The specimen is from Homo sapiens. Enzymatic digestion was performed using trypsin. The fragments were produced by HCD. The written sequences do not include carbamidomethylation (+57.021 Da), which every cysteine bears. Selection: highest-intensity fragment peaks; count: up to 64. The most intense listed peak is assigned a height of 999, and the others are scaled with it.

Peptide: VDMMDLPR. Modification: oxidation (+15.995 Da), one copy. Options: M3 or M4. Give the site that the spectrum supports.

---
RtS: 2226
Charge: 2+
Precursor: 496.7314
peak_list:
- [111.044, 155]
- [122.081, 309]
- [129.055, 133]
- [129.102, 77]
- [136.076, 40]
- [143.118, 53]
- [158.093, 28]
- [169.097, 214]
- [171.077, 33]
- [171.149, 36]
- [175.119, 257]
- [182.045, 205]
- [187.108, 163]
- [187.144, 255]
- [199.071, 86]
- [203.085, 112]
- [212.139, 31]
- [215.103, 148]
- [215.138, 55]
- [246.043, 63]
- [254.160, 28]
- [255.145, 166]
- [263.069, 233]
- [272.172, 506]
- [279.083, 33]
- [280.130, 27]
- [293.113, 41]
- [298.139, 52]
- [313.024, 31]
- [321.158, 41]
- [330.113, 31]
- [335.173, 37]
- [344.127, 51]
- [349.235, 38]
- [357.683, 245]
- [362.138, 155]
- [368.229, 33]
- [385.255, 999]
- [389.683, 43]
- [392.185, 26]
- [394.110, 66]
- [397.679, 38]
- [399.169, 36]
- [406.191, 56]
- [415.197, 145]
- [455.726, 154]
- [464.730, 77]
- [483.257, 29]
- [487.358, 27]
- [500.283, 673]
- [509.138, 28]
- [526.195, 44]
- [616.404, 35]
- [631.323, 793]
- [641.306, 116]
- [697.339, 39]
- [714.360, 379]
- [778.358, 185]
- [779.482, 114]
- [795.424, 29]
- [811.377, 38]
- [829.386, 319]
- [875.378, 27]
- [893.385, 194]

Evidence: b3 at 362.138 and y5 at 631.323. Fits M3. Does not fit M4. Localized to M3: VDM[Oxidation]MDLPR.

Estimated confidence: 99%
Fragment ions:
* 158.093 = y1-17
* 175.119 = y1
* 187.108 = a2
* 215.103 = b2
* 254.160 = y2-18
* 255.145 = y2-17
* 263.069 = internal DM[Oxidation]
* 272.172 = y2
* 279.083 = internal M[Oxidation]M
* 298.139 = b3-64
* 344.127 = b3-18
* 357.683 = y6-64(2+)
* 362.138 = b3
* 368.229 = y3-17
* 385.255 = y3
* 389.683 = y6(2+)
* 394.110 = internal DM[Oxidation]M
* 464.730 = p-64(2+)
* 483.257 = y4-17
* 500.283 = y4
* 509.138 = internal DM[Oxidation]MD
* 631.323 = y5
* 714.360 = y6-64
* 778.358 = y6
* 829.386 = y7-64
* 875.378 = y7-18
* 893.385 = y7